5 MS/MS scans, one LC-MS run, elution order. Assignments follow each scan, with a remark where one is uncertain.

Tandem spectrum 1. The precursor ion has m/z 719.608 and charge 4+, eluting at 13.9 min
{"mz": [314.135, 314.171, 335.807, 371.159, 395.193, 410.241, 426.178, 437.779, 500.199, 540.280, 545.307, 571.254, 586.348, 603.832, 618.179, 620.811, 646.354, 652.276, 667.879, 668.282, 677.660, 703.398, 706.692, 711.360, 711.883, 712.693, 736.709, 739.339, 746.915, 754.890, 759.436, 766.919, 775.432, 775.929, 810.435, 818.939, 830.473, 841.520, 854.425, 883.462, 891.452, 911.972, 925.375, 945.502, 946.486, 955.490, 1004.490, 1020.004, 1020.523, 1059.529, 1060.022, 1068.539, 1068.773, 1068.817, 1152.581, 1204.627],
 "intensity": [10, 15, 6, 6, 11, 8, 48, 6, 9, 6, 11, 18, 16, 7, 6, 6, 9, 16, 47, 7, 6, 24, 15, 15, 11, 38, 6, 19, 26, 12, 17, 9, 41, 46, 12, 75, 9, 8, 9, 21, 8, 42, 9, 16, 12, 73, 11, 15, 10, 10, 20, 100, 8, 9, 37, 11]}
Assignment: EALPC[Carbamidomethyl]PAPESGESGSAYSSILNRPTRK picked at isotope +1
How sure: near certain, 99%
Alternative assignments: none close
Intensity explained: 76%
Fragment assignments:
586.348 y10 2+
667.879 y11 2+
703.398 y12 2+
746.915 y13 2+
775.432 y14 2+
818.939 y15 2+
883.462 y16 2+
911.972 y17 2+
955.490 y18 2+
1020.004 y19 2+
1068.539 y20 2+
712.693 y20 3+
1152.581 y22 2+
854.425 y24 3+
314.171 b3
571.254 b5
739.339 b7
766.919 y14-NH3 2+
810.435 y15-NH3 2+
946.486 y18-H2O 2+
1059.529 y20-H2O 2+
1060.022 y20-NH3 2+
314.135 internal-PES
395.193 internal-PAPE
426.178 internal-PC[Carbamidomethyl]PA
500.199 internal-PESGE
652.276 internal-PC[Carbamidomethyl]PAPE
775.929 y14 2+ M+1

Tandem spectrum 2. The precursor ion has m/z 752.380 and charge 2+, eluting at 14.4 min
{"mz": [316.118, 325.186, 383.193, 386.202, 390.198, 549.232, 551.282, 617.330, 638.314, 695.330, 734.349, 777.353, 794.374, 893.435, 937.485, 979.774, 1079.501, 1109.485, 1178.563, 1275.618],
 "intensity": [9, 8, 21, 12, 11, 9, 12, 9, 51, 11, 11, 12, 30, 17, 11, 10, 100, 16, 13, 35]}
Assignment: INPVGEVNEFEQK picked at isotope +1
How sure: near certain, 99%
Alternative assignments: none close
Intensity explained: 76%
Fragment assignments:
551.282 y4
794.374 y6
893.435 y7
1079.501 y9
1178.563 y10
1275.618 y11
638.314 y11 2+
695.330 y12 2+
325.186 b3
386.202 y3-H2O
383.193 internal-PVGE

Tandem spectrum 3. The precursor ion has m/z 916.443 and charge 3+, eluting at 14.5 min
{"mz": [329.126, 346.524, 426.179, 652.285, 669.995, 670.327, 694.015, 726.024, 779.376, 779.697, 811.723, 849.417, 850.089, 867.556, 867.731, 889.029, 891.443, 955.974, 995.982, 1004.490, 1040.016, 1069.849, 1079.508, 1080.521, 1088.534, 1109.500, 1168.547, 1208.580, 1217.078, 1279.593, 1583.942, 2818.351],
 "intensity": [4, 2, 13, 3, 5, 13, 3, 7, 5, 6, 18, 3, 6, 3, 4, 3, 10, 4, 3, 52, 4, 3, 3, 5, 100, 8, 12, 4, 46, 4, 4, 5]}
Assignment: EALPC[Carbamidomethyl]PAPESGESGSAYSSILNRPTR picked at isotope +1
How sure: very likely, 90%
Alternative assignments: none close
Intensity explained: 77%
Fragment assignments:
891.443 y17 2+
955.974 y18 2+
1004.490 y19 2+
1040.016 y20 2+
1088.534 y21 2+
1168.547 y22 2+
1217.078 y23 2+
811.723 y23 3+
849.417 y24 3+
1109.500 b11
995.982 y19-NH3 2+
1208.580 y23-NH3 2+
329.126 internal-C[Carbamidomethyl]PA
426.179 internal-PC[Carbamidomethyl]PA

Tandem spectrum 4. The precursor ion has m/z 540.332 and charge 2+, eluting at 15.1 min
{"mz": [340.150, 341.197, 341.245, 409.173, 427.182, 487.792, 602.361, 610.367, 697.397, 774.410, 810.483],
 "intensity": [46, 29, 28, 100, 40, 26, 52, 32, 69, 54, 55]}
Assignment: GLVLSGVLH[Carbamidomethyl]K
How sure: toss-up, 40%
Alternative assignments: none close
Fragment assignments:
341.197 y2
610.367 y5
697.397 y6
810.483 y7

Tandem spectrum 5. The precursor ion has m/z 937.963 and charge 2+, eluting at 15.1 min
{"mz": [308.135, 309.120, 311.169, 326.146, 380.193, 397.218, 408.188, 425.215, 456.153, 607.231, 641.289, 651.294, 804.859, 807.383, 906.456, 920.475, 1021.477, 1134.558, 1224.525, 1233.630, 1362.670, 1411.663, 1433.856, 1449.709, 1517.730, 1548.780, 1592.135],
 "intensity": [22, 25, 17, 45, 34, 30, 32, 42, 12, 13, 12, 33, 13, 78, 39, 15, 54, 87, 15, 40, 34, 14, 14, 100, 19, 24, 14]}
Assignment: NPNVSEVLDVGVNSTSDK picked at isotope +1
How sure: near certain, 99%
Alternative assignments: none close
Intensity explained: 81%
Fragment assignments:
651.294 y6
807.383 y8
906.456 y9
1021.477 y10
1134.558 y11
1233.630 y12
1362.670 y13
1449.709 y14
1548.780 y15
326.146 b3
425.215 b4
641.289 b6
308.135 b3-H2O
309.120 b3-NH3
408.188 b4-NH3
397.218 a4
311.169 internal-PNV

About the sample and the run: Sample details: organism: Aspergillus nidulans. Enzyme used for proteolysis: trypsin. Note that the data were acquired on Q Exactive with HCD fragmentation.